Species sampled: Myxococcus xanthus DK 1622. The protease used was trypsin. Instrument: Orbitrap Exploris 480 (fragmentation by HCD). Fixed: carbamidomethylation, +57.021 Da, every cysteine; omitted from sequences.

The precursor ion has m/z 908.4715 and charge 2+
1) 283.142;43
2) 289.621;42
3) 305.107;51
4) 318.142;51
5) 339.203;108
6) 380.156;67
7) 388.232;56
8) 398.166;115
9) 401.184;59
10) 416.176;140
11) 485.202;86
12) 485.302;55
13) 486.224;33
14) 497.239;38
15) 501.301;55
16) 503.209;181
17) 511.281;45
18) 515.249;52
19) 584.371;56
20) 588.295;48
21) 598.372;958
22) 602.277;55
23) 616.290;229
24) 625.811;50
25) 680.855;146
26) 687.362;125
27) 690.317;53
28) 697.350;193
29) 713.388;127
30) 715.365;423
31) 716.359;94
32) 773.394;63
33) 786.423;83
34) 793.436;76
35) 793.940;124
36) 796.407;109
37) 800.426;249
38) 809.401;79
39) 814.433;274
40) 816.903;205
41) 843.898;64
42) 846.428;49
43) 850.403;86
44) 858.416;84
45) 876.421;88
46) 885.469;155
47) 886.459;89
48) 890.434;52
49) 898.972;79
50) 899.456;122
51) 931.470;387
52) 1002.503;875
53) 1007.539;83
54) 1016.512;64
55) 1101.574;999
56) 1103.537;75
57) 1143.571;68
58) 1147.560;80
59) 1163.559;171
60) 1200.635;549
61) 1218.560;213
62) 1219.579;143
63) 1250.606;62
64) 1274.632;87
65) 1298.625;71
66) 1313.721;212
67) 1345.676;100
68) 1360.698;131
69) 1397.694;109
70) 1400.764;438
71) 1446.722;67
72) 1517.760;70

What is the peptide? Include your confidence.
DDGKSLVVAMSDPLNVR (prob. 99%)

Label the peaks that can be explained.
388.232 y3
598.372 y5
713.388 y6
800.426 y7
931.470 y8
1002.503 y9
1101.574 y10
1200.635 y11
1313.721 y12
1400.764 y13
793.436 y15^2
416.176 b4
503.209 b5
616.290 b6
715.365 b7
814.433 b8
885.469 b9
1016.512 b10
1103.537 b11
1218.560 b12
398.166 b4-18
485.202 b5-18
697.350 b7-18
796.407 b8-18
588.295 a6
687.362 a7
899.456 precursor-18^2
793.940 y15^2 iso1

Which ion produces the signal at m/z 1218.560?
For m/z 1218.560, the assignment is b12: the first 12 residues (DDGKSLVVAMSD), charge 1+.

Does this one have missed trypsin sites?
Yes: after K4 (1 in all).

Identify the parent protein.
General secretion pathway protein E, N-terminal domain protein (MXAN_4667, Q1D3E0), residues 96 to 112.